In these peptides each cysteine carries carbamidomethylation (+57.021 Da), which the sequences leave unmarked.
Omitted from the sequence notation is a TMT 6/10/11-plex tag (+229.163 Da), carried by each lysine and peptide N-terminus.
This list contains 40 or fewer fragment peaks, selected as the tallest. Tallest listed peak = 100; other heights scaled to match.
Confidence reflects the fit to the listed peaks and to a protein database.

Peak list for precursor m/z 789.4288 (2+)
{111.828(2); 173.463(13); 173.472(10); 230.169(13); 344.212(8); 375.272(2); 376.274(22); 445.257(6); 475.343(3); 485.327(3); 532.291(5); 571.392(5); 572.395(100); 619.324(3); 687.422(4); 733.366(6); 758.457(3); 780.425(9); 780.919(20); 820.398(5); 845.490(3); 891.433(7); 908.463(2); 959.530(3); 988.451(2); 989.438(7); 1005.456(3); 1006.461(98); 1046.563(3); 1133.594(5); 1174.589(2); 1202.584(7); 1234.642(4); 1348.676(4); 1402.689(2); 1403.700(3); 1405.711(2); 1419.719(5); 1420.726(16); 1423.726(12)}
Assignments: 376.274 (y1); 475.343 (y2); 572.395 (y3); 687.422 (y4); 758.457 (y5); 845.490 (y6); 959.530 (y7); 1046.563 (y8); 1133.594 (y9); 1234.642 (y10); 344.212 (b1); 445.257 (b2); 532.291 (b3); 619.324 (b4); 733.366 (b5); 820.398 (b6); 891.433 (b7); 1006.461 (b8); 1202.584 (b10); 988.451 (b8-H2O); 989.438 (b8-NH3); 1174.589 (a10); 780.425 (p-H2O^2+); 780.919 (p-NH3^2+); 230.169 (intact tag)
Match: NTSSNSADPVK
Confidence: secure, 99%
Mods: only the fixed ones; Matched intensity: 81%; Protein: Threonine synthase (CTHT_0002020, G0RZ80); Protein positions: 334-344; Protein's organism: Chaetomium thermophilum; Neutral mass: 1576.843 Da

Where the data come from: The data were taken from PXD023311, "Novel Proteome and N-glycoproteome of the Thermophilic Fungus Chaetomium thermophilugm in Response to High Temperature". The specimen is from Thermochaetoides thermophila. Sample details: strain: CGMCC 3.17990; material: mycelium; medium: CCM medium; time: 3 days growth; temperature: 30, 50 and 55 °C mixed in one TMT set; fraction: 12. The proteins had been digested by trypsin. MS instrument: Q Exactive Plus | fragmentation: HCD.